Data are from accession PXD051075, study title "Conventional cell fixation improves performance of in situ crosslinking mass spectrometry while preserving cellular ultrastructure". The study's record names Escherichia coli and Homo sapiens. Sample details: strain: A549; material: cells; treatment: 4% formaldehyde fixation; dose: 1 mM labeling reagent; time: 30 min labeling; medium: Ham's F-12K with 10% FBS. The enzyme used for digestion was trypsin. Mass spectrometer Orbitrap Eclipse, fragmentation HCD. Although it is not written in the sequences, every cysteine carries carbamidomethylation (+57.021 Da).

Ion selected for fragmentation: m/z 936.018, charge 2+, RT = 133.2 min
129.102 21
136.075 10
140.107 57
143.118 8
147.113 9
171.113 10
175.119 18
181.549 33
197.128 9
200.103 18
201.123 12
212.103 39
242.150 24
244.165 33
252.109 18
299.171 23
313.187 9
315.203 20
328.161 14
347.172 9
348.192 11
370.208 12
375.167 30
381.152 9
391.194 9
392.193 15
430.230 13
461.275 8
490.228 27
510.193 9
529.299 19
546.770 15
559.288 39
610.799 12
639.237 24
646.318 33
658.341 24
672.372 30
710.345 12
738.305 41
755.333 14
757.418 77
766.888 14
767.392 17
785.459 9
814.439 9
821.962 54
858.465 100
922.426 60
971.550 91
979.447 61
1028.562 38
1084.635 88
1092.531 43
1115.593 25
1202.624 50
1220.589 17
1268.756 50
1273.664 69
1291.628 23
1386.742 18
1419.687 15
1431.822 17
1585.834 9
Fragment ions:
y_8 858.47
y_9 971.55
y_10 1084.64
y_7 757.42
y_14++ 821.96
y_11 1268.76
internal-PNYK(prop) 559.29
internal-PNY 375.17
internal-PNYK(prop)L 672.37
y_1 175.12
y_12 1431.82
a_2 201.12
imm Y 136.08
internal-PNYK(prop)LI 785.46
y_3 391.19
internal-YK(prop)L 461.28
Best hit: EVPNYK(prop)LITPAVVSER (90%)
Modified residues: propionylation on K6
Chemical formula: C85H139N21O26
Theoretical neutral mass: 1870.0200 Da
Bond coverage: 9 of 15
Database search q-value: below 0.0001
Protein match: Small ribosomal subunit protein eS25 (RPS25, P62851)
Residues: 61-76